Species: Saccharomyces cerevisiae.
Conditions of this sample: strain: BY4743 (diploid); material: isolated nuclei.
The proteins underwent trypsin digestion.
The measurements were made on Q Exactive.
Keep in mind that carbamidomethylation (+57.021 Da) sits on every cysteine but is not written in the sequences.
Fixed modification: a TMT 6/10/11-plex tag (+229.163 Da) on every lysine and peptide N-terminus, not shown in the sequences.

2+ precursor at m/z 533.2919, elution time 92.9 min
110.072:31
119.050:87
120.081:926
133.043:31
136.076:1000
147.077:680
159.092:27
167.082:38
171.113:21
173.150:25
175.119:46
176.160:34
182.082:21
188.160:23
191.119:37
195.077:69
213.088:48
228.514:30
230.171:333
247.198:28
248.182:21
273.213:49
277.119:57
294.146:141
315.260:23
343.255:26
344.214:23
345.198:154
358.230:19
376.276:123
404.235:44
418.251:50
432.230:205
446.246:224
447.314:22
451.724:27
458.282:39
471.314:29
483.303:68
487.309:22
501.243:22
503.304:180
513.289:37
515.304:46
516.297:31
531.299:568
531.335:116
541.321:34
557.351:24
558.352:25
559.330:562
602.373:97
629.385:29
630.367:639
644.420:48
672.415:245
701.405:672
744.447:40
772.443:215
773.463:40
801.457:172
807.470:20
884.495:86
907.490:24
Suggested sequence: DSVVAAFQ
Conf.: 0.99
PTMs: only the fixed ones
Chemical formula: C45[13C]4H77N10[15N]O15
Calculated monoisotopic mass: 1064.5705 Da
Matched intensity: 56%
Backbone bonds with an ion: 7 of 7
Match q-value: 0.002
Species: Saccharomyces cerevisiae
Peptide ends: one end was not made by the enzyme
Residues whose order the peaks leave open: none
Peak labels:
110.072:31 "?"
119.050:87 "?"
120.081:926 "immonium F"
133.043:31 "?"
136.076:1000 "?"
147.077:680 "y1"
159.092:27 "?"
167.082:38 "?"
171.113:21 "VA internal"
173.150:25 "?"
175.119:46 "?"
176.160:34 "?"
182.082:21 "?"
188.160:23 "?"
191.119:37 "?"
195.077:69 "?"
213.088:48 "?"
228.514:30 "?"
230.171:333 "intact tag"
247.198:28 "?"
248.182:21 "?"
273.213:49 "?"
277.119:57 "y2-NH3"
294.146:141 "y2"
315.260:23 "?"
343.255:26 "?"
344.214:23 "?"
345.198:154 "b1"
358.230:19 "?"
376.276:123 "?"
404.235:44 "a2"
418.251:50 "?"
432.230:205 "b2"
446.246:224 "?"
447.314:22 "?"
451.724:27 "?"
458.282:39 "?"
471.314:29 "?"
483.303:68 "?"
487.309:22 "?"
501.243:22 "?"
503.304:180 "a3"
513.289:37 "b3-H2O"
515.304:46 "?"
516.297:31 "?"
531.299:568 "b3"
531.335:116 "?"
541.321:34 "?"
557.351:24 "?"
558.352:25 "?"
559.330:562 "?"
602.373:97 "a4"
629.385:29 "?"
630.367:639 "b4"
644.420:48 "?"
672.415:245 "?"
701.405:672 "b5"
744.447:40 "a6"
772.443:215 "b6"
773.463:40 "?"
801.457:172 "?"
807.470:20 "?"
884.495:86 "?"
907.490:24 "?"